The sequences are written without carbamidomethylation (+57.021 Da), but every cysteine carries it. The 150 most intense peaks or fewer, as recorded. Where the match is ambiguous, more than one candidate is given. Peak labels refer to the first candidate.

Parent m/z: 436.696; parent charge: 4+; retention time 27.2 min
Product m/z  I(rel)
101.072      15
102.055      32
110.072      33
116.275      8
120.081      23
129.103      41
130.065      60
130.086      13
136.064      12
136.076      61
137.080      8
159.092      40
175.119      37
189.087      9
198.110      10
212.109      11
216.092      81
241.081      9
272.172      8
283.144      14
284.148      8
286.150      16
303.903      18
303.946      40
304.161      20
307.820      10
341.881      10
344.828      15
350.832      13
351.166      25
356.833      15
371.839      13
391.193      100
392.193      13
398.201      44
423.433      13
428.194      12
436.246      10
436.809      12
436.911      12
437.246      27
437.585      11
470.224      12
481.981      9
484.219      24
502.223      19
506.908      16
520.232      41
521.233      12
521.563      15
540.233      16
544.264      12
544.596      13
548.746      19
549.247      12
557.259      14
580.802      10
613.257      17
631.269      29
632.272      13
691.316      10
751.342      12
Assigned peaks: 101.072 (immonium Q), 102.055 (a1), 110.072 (immonium H), 159.092 (immonium W), 175.119 (y1), 212.109 (b3++), 286.150 (b2), 304.161 (y2), 391.193 (y3), 392.193 (y3 iso1), 484.219 (b7++), 502.223 (y4-H2O), 520.232 (y4), 521.233 (y4 iso1), 540.233 (b8-NH3++), 548.746 (b8++), 549.247 (b8++ iso1), 631.269 (y5-NH3), 632.272 (y5-NH3 iso1)
Proposed sequence: ERHDKDWEQESER
Conf.: 0.99
Modifications: none
Formula: C71H106N24O28
Matched intensity: 38%
Backbone bonds with an ion: 8 of 12
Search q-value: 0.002
From protein: PHD finger protein 3 (Phf3, B2RQG2)
Protein positions: 1917-1929
Taxon: Mus musculus
Precursor neutral mass: 1742.755 Da

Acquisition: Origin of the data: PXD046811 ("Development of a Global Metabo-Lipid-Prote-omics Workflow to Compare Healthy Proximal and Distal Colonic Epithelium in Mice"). The sample material stems from Mus musculus. Proximal and distal colonic epithelium of healthy wild-type mice were compared using a combined metabolomics, lipidomics and proteomics workflow. Each colon region was sampled from four mice in three biopsies each. The proteomics data are label-free. Conditions of this sample: genotype: wild type; health: healthy. The protease used was trypsin. Data were collected with HCD fragmentation on Q Exactive HF-X.